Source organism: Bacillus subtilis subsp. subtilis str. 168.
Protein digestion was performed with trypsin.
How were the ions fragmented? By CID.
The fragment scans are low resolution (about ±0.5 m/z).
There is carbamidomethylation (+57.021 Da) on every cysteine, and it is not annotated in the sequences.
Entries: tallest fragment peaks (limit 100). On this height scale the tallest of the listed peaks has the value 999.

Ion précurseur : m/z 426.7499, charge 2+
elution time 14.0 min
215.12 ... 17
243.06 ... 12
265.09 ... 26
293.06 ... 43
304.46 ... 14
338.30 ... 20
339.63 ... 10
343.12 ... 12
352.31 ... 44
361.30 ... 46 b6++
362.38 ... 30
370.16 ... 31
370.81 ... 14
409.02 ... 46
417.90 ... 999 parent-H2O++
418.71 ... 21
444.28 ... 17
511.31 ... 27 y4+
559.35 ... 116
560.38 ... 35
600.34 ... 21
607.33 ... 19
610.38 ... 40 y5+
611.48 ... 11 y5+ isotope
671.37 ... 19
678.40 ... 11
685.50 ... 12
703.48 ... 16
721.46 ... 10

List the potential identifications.
ELVNKHL
Estimated confidence: 0.98